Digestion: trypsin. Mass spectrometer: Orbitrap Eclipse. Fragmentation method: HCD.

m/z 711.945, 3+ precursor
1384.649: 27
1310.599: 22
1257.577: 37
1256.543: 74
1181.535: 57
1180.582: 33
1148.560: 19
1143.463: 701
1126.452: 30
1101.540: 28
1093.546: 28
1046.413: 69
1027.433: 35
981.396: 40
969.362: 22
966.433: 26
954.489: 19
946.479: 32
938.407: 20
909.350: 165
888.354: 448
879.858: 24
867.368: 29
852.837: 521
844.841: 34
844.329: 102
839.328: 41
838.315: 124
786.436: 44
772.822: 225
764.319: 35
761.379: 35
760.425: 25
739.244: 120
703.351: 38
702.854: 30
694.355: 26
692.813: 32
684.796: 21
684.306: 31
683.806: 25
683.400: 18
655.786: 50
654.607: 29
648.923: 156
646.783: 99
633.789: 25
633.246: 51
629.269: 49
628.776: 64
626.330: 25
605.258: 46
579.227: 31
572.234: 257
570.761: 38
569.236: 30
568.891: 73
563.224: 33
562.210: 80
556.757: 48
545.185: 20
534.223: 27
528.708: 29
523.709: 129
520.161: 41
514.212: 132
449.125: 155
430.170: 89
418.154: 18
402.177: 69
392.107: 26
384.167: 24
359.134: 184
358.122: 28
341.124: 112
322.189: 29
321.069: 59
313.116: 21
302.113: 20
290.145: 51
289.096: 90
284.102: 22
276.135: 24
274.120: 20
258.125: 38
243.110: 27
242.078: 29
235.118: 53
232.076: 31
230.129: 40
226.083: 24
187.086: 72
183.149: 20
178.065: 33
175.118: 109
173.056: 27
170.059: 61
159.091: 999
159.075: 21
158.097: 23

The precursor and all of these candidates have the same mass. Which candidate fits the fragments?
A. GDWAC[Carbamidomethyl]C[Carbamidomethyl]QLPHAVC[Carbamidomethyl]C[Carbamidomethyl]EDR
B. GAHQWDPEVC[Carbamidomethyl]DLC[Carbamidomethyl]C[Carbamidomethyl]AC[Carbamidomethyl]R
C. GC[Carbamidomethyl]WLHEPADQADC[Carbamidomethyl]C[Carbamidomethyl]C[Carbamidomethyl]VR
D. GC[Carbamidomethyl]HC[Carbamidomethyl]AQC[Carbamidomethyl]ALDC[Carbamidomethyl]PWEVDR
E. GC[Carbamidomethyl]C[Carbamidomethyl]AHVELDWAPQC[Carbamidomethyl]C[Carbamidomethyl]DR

Option A. Count of matched b and y ions: 19 for A, 2 for B, 1 for C, 3 for D and 3 for E.

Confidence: confident
Peak assignments: y1 at 175.12, y2 at 290.15, y5 at 739.24, y6 at 838.32, y7 at 909.35, y8 at 1046.41, y8++ at 523.71, y9 at 1143.46, y9++ at 572.23, y10 at 1256.54, y10++ at 628.78, y11++ at 692.81, y12++ at 772.82, y13++ at 852.84, y14++ at 888.35, y15++ at 981.40, b2 at 173.06, b3 at 359.13, b4 at 430.17, y9-H2O++ at 563.22, y11-H2O++ at 683.81, y13-NH3++ at 844.33, b3-H2O at 341.12, a4 at 402.18, internal WA-CO at 230.13, internal AC[Carbamidomethyl] at 232.08, internal PH at 235.12, internal WA at 258.13, internal DW-CO at 274.12, internal C[Carbamidomethyl]Q at 289.10, internal DW at 302.11, internal C[Carbamidomethyl]C[Carbamidomethyl] at 321.07, internal AC[Carbamidomethyl]C[Carbamidomethyl] at 392.11, internal WAC[Carbamidomethyl] at 418.15, internal C[Carbamidomethyl]C[Carbamidomethyl]Q at 449.13, internal AC[Carbamidomethyl]C[Carbamidomethyl]Q at 520.16, internal C[Carbamidomethyl]C[Carbamidomethyl]QL at 562.21, Imm-W at 159.09, y11-H2O++ M+1 at 684.31